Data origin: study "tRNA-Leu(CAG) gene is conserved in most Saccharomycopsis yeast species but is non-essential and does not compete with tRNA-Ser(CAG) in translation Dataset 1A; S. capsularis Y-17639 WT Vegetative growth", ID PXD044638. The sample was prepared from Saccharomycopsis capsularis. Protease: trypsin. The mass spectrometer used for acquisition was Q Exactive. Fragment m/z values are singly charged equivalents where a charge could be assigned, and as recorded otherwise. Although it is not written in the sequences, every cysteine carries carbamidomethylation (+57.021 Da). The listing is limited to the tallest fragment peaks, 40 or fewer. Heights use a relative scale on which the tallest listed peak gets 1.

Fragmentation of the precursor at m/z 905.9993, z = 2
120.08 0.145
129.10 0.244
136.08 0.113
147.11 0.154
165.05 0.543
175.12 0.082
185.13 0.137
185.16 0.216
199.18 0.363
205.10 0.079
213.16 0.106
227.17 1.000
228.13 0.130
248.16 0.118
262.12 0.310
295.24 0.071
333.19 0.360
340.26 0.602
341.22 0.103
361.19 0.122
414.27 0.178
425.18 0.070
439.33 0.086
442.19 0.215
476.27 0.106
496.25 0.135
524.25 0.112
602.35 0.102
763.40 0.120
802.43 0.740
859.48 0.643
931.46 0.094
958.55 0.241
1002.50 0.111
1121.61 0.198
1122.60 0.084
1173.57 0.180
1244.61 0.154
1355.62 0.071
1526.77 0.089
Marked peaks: 227.17 [b2], 802.43 [y8], 340.26 [b3], 199.18 [a2], 129.10 [y1-H2O], 1173.57 [y12], 147.11 [y1], 1244.61 [y13], 1002.50 [y10], 341.22 [LVQ internal], 931.46 [y9], 439.33 [b4]
Candidate sequences:
#1 LLLVQAGNAEPSVADVSK, 99%
PTMs: none | Chemical formula: C79H135N21O27 | Precursor error: +0.2 ppm | Explained intensity: 44% | Precursor neutral mass: 1809.984 Da | Residues whose order the peaks leave open: G7-N8, P11-S17